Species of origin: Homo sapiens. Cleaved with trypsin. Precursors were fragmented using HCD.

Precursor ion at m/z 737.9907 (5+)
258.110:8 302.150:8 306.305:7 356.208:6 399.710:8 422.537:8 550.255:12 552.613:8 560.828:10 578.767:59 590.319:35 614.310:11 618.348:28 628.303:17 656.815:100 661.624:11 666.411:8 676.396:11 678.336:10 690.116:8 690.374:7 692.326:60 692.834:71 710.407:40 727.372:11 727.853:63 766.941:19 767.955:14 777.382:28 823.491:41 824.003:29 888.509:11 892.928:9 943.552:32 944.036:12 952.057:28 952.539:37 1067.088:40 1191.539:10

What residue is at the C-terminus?
It is arginine (R).

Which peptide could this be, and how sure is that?
#1 RQAPHHAADDGVGAAVTEQELLALDTIRPEHVLR, near certain, 99%

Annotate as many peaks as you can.
internal-EQ = 258.11; b3 = 356.21; b7^2+ = 399.71; b10^2+ = 550.26; y9^2+ = 560.83; b11^2+ = 578.77; b5 = 590.32; y10^2+ = 618.35; b12^2+ = 628.30; b13^2+ = 656.82; b14^2+ = 692.33; y12^2+ = 710.41; b6 = 727.37; b15^2+ = 727.85; y13^2+ = 766.94; b16^2+ = 777.38; y14^2+ = 823.49; y7-18 = 888.51; y16^2+ = 952.06; y18^2+ = 1067.09